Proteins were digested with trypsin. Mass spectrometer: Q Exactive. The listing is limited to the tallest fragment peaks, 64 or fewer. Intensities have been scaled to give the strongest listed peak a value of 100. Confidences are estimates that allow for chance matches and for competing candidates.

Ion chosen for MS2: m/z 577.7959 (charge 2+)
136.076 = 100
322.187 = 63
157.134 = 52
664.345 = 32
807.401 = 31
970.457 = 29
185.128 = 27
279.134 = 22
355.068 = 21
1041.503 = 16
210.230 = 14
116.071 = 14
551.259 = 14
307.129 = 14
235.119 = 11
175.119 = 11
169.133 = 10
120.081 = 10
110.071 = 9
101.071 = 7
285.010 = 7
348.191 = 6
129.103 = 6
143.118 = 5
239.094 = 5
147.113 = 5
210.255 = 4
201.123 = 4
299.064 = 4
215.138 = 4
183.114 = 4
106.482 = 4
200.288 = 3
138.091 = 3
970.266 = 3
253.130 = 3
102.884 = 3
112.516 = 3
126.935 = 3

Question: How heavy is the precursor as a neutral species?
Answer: That works out to 1153.577 Da: (m/z − 1.00728) × 2.

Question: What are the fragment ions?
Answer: {"175.119": "y(1) +R", "322.187": "y(2) +F", "551.259": "y(4) +ND", "664.345": "y(5) +I", "807.401": "y(6) +E(me)", "970.457": "y(7) +Y", "1041.503": "y(8) +A", "185.128": "b(2) +LA", "348.191": "b(3) +Y", "157.134": "a(2)", "279.134": "internal-YE(me)-CO", "307.129": "internal-YE(me)", "120.081": "F immonium", "136.076": "Y immonium"}

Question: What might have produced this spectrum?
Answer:
1) LAYE(me)INDFR (good)

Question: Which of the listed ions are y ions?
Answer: y1, y2, y4, y5, y6, y7 and y8.

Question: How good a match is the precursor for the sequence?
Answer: Since the calculated m/z is 577.7957, the error works out to +0.4 ppm.

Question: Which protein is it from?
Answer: Small ribosomal subunit protein bS6 (rpsF, P21468), residues 48 to 56.

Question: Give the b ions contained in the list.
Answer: b2 and b3.